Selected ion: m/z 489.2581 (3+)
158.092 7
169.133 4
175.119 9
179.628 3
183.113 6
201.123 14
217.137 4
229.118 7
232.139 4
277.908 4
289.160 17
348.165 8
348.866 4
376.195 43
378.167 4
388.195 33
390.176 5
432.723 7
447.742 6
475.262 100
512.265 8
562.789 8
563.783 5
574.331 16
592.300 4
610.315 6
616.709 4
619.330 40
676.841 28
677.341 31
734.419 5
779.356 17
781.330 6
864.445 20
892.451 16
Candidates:
- LDLTEANIVVSGGR plus a sodium ion in place of a proton (+21.982 Da), site not determined 90%
Protein: Electron transfer flavoprotein subunit alpha (B9G79_00055, A0A1Z3N3L6); Position in protein: 196-209; Species: Bdellovibrio bacteriovorus; Measured neutral mass: 1464.752 Da
Assigned peaks:
y1-NH3: 158.092
y1: 175.119
a2: 201.123
b2: 229.118
y2: 232.139
y3: 289.160
y4: 376.195
y5: 475.262
y10++: 512.265
y11++: 562.789
y6: 574.331
y12-H2O++: 610.315
y12++: 619.330
y13++: 676.841
y13++ M+1: 677.341
b7: 779.356
a8: 864.445
b8: 892.451

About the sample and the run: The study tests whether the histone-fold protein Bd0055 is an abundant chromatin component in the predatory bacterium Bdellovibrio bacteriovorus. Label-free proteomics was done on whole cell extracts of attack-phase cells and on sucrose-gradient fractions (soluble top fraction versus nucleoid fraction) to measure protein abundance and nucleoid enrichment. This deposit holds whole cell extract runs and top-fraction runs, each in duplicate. Conditions of this sample: organism: Bdellovibrio bacteriovorus; material: cells; extract: whole cell extract; method: Q Exactive, HCD, 120 min gradient. Proteolytic enzyme: trypsin. Method used for fragmentation: HCD.